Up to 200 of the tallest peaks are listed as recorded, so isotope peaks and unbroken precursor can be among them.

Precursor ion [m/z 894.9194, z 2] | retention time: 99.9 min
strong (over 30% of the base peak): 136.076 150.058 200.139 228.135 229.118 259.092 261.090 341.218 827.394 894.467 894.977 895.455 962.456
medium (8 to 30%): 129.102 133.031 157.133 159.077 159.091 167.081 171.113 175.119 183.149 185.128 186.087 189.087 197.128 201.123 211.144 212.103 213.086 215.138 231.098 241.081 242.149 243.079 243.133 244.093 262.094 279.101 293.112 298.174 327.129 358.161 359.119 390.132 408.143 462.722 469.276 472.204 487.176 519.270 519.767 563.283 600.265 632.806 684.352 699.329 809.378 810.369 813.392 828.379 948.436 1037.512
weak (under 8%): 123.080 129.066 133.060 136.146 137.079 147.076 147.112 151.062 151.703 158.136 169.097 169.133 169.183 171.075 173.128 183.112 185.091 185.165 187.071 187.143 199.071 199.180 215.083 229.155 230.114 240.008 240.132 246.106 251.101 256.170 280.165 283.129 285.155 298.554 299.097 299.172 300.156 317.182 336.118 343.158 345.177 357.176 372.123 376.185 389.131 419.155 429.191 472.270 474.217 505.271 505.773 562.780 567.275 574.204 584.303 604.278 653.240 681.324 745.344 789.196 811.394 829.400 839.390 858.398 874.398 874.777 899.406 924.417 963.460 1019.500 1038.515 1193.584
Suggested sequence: NLLQDDQPLSSAVEEM [0.99]
Chemical formula: C74H121N19O30S
Monoisotopic mass: 1787.8247 Da
Error: -0.3 ppm
Intensity explained: 33%
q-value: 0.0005
Organism: Giardia intestinalis
Stretches of unproven order: N1-L2, P8-V13
Fragment matches: 150.058 -> y1, 279.101 -> y2, 408.143 -> y3, 962.456 -> y9, 228.135 -> b2, 341.218 -> b3, 469.276 -> b4, 584.303 -> b5, 699.329 -> b6, 827.394 -> b7, 261.090 -> y2-18, 390.132 -> y3-18, 567.275 -> b5-17, 681.324 -> b6-18, 809.378 -> b7-18, 810.369 -> b7-17, 1193.584 -> b11-18, 200.139 -> a2, 246.106 -> int SSA, 280.165 -> int PLS-18, 298.174 -> int PLS, 300.156 -> int AVE, 345.177 -> int SSAV, 357.176 -> int LQD, 358.161 -> int VEE, 359.119 -> int QDD, 472.204 -> int LQDD, 487.176 -> int QDDQ, 151.062 -> y1 iso1, 262.094 -> y2-18 iso1, 963.460 -> y9 iso1

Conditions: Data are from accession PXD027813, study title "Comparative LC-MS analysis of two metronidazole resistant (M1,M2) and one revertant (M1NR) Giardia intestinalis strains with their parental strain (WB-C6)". This sample is of Giardia lamblia ATCC 50803 origin. Recorded for this sample: material: trophozoite cells; medium: TYI-S-33; strain: WB-C6; genotype: parental, metronidazole sensitive. Digestion was done with trypsin. Spectra were recorded on Q Exactive Plus using HCD fragmentation.